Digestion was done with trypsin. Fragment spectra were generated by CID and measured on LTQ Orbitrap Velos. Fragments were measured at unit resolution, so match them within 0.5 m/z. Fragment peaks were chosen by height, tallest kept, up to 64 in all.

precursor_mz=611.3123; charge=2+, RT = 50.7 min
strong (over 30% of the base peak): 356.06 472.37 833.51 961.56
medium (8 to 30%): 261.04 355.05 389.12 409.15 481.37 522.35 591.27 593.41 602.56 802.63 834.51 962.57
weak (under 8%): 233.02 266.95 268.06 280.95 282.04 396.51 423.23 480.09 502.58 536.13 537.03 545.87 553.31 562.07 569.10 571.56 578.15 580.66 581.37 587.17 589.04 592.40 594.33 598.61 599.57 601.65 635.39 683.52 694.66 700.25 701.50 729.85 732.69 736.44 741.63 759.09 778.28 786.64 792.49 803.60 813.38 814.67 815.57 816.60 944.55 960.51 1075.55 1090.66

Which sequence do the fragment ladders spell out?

With a charge of 2+, the precursor at m/z 611.3123 amounts to 1220.610 Da as a neutral molecule.

y series (read from the C-terminus; start 19.018, water plus a proton):
y(n) 409.15: +390.13 = a stretch of undetermined residues
y(n) 522.35: +113.20 = L/I
y(n) 635.39: +113.04 = L/I
y(n) 736.44: +101.05 = T
y(n) 833.51: +97.07 = P
y(n) 961.56: +128.05 = K/Q
y(n) 1090.66: +129.10 = E
What is left from the last y ion to MH+: 130.96 = M

b fragments, read from the N-terminus, starting with one proton (1.007):
b2 261.04: +260.03 = maybe E + M, or F + L/I, or L/I + M(+15.99), or P + Y; order not shown
b3 389.12: +128.08 = K/Q
b5 587.17: +198.05 = maybe P + T, or V + V; order not shown
b6 700.25: +113.08 = L/I
b7 813.38: +113.13 = L/I
b8 960.51: +147.13 = F
b9 1075.55: +115.04 = D
From the final b ion to the full peptide (MH+, water subtracted): 128.06 = K/Q

So the match is MEQPTLLFDK, and its mass works out to 1220.611 Da. The mass differences alone cannot distinguish L from I or K from Q.

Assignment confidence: very strong
Annotated peaks:
| m/z | ion |
|---|---|
| 233.02 | a2 |
| 261.04 | b2 |
| 389.12 | b3 |
| 409.15 | y3 |
| 472.37 | y8-H2O(2+) |
| 481.37 | y8(2+) |
| 522.35 | y4 |
| 587.17 | b5 |
| 602.56 | prec-H2O(2+) |
| 635.39 | y5 |
| 700.25 | b6 |
| 736.44 | y6 |
| 813.38 | b7 |
| 833.51 | y7 |
| 834.51 | y7+i |
| 944.55 | y8-NH3 |
| 960.51 | b8 |
| 961.56 | y8 |
| 962.57 | y8+i |
| 1075.55 | b9 |
| 1090.66 | y9 |